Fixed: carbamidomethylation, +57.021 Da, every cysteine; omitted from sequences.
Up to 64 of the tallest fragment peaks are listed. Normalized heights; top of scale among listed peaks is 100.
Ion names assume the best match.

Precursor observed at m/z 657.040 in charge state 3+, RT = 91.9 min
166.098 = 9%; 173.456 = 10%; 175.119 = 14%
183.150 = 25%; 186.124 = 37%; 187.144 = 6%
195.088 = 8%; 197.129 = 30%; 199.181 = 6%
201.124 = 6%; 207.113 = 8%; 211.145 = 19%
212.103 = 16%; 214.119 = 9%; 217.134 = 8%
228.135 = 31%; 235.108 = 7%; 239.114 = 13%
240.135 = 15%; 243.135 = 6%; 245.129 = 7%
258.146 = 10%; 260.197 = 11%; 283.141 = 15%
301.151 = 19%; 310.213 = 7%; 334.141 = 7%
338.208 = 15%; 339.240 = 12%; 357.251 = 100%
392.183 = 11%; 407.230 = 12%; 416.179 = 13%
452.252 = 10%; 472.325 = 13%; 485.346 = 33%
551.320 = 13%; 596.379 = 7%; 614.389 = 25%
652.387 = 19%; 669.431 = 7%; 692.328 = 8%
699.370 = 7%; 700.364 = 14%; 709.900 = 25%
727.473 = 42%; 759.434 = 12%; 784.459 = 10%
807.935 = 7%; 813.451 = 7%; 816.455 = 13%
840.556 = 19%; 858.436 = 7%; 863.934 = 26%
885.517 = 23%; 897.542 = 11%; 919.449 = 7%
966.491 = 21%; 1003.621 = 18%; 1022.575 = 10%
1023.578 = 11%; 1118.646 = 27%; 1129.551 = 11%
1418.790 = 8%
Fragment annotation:
183.150: internal-PI-28
186.124: internal-GK
197.129: a2
207.113: b2-18
211.145: internal-PI
214.119: internal-NV
228.135: internal-IN
240.135: internal-EK-18
243.135: internal-LE
258.146: internal-EK
260.197: y2
301.151: internal-DGK
310.213: a3
338.208: b3
339.240: y3-18
357.251: y3
392.183: internal-DYL
416.179: internal-DGKD
452.252: b4
485.346: y4
551.320: b5
596.379: y5-18
614.389: y5
652.387: y11^2
709.900: y12^2
727.473: y6
759.434: y13^2
807.935: y14-17^2
816.455: y14^2
840.556: y7
966.491: b9
1003.621: y8
1118.646: y9
1129.551: b10
1418.790: y12
Peptide candidates: {"[-17.0265]-QIINVDGKDYLLEKPIK": "uncertain, 50%", "[-17.0265]-QIINVDGKDYLLEKPLK": "uncertain, 50%"}
Mass alone cannot separate the I and L versions.

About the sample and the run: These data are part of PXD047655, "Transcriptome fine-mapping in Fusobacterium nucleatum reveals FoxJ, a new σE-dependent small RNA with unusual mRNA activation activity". In terms of species, the sample is from Fusobacterium nucleatum subsp. nucleatum ATCC 23726. For digestion, trypsin was used. Fragment spectra were generated by HCD and measured on Orbitrap Fusion.